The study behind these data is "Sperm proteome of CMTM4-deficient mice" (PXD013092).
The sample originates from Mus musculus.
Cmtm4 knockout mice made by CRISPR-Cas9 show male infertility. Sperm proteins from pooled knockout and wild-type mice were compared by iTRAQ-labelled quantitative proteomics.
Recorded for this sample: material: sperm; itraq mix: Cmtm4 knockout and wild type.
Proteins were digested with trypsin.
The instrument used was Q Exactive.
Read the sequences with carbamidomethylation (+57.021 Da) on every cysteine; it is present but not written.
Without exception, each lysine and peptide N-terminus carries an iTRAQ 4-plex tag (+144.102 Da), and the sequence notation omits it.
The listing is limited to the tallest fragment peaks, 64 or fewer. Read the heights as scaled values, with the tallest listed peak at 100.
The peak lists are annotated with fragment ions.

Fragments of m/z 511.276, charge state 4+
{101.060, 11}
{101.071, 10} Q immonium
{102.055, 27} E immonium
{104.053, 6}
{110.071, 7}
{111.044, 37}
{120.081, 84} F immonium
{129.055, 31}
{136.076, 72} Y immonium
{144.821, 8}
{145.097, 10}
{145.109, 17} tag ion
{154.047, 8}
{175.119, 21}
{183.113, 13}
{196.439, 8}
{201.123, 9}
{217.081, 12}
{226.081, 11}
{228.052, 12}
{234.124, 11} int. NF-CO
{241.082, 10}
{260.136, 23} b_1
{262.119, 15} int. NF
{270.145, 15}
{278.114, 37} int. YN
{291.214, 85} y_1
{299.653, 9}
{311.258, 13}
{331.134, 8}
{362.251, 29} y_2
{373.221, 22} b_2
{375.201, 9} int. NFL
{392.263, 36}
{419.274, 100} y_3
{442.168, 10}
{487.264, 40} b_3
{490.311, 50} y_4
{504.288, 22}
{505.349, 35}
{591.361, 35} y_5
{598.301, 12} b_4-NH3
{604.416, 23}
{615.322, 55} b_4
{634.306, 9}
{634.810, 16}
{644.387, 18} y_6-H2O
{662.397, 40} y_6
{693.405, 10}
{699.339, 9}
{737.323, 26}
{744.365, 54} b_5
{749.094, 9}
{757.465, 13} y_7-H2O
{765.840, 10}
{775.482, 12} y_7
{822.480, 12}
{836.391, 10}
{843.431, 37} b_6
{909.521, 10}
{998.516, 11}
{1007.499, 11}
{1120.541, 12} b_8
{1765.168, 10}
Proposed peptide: DINQEVYNFLATAGAK [very high, 99%]
Modifications: only the fixed ones; Formula: C86[13C]6H144N22[15N]2O28; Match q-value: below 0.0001; Protein: Aconitate hydratase, mitochondrial (Aco2, Q99KI0); Taxon: Mus musculus; Precursor neutral mass: 2041.075 Da; Residues whose order the peaks leave open: Y7-N8